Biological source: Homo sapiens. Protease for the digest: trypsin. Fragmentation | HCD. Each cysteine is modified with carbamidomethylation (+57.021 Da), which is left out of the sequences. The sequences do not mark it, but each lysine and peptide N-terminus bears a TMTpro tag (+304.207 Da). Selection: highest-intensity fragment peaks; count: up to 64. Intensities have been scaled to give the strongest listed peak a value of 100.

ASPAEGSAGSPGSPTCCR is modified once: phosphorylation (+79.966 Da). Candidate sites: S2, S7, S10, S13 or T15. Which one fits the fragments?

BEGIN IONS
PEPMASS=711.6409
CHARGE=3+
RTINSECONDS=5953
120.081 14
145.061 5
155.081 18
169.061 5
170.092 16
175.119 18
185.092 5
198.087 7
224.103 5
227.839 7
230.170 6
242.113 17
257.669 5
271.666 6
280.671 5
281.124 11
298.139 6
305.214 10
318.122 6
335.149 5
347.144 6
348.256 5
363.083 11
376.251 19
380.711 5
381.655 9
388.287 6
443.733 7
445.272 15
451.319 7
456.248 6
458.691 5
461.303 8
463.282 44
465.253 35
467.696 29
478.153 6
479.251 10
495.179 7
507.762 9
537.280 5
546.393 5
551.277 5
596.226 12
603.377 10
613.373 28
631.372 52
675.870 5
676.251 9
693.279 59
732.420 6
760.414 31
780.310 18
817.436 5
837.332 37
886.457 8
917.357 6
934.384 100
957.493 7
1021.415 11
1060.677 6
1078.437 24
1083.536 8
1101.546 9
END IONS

Modification site S7, peptide ASPAEGS[+79.9663]AGSPGSPTCCR. For y9+ at 1021.415 and y10+ at 1078.437, S7 gives a match and placement on S10 gives none. The modification must be on S7, not on S2, to fit b2+ at 463.282, b4+ at 631.372 and b5+ at 760.414. When tested against y8++ at 467.696, y7+ at 837.332 and y8+ at 934.384, the placement at S7 holds and the placement at S13 does not.

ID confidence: 99%
Fragment assignments: 145.06 [GS internal] | 155.08 [PG internal] | 175.12 [y1+] | 185.09 [SP internal] | 224.10 [GSP-H2O internal] | 242.11 [GSP internal] | 298.14 [PAE internal] | 305.21 [whole tag] | 318.12 [y2-NH3+] | 335.15 [y2+] | 347.14 [y5++] | 348.26 [a1+] | 376.25 [b1+] | 381.66 [y6-H2O++] | 445.27 [b2-H2O+] | 458.69 [y8-H2O++] | 463.28 [b2+] | 467.70 [y8++] | 478.15 [y3-NH3+] | 495.18 [y3+] | 596.23 [y4+] | 603.38 [a4+] | 631.37 [b4+] | 676.25 [y5-NH3+] | 693.28 [y5+] | 732.42 [a5+] | 760.41 [b5+] | 780.31 [y6+] | 817.44 [b6+] | 837.33 [y7+] | 886.46 [b7-H3PO4+] | 917.36 [y8-NH3+] | 934.38 [y8+] | 957.49 [b8-H3PO4+] | 1021.42 [y9+] | 1078.44 [y10+] | 1101.55 [b10-H3PO4+]